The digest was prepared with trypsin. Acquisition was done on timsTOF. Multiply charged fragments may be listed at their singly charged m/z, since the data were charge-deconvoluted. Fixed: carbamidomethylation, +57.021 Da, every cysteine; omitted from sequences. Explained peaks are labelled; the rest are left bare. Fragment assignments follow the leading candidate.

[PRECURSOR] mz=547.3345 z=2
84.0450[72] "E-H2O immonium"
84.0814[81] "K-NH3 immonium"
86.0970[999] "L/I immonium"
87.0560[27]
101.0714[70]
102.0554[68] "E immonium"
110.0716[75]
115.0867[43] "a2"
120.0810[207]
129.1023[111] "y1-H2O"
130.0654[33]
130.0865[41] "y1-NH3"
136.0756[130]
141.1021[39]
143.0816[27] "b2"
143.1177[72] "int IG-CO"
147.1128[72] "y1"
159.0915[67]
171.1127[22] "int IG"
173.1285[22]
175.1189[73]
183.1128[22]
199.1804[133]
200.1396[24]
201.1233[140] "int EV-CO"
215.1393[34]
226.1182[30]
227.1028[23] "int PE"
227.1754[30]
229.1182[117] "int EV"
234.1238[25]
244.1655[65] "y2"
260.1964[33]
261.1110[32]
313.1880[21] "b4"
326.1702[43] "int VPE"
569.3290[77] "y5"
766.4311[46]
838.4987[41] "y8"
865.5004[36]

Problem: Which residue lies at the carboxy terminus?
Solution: It is lysine (K).

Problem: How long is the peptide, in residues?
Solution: Residue count: 11.

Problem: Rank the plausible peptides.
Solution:
* AAIGLVPEVPK (prob. 99%)

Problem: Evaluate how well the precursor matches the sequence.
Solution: The computed m/z is 547.3344; the error is therefore +0.1 ppm.

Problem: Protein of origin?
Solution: VPS35 endosomal protein-sorting factor-like (Vps35l, Q8BWQ6), residues 747 to 757.

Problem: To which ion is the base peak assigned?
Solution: Assignment for m/z 86.0970: L/I immonium, i.e. the immonium ion of leucine or isoleucine.

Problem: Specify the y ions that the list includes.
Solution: y1, y2, y5 and y8.